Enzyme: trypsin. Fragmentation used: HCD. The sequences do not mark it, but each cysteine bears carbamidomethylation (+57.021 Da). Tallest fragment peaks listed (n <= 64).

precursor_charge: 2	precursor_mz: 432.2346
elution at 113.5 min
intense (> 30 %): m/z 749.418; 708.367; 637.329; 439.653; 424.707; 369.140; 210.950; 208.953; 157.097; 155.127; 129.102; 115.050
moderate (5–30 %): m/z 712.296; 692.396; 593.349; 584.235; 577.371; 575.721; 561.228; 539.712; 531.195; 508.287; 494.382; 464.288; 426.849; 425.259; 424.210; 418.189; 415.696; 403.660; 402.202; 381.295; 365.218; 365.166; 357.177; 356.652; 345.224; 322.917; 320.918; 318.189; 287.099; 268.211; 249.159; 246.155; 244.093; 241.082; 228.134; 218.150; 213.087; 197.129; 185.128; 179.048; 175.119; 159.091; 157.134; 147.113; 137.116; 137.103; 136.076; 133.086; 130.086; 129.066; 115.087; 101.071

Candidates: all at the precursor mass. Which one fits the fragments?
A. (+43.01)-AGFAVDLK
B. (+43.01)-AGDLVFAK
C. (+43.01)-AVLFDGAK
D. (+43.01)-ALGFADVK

(+43.01)-AGDLVFAK, choice B. Matched b and y ion counts: 4 for A, 9 for B, 4 for C and 4 for D.

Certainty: secure
Assignments: 115.050 b1+, 129.102 y1-H2O+, 130.086 y1-NH3+, 147.113 y1+, 218.150 y2+, 287.099 b3+, 365.218 y3+, 464.288 y4+, 577.371 y5+, 692.396 y6+, 749.418 y7+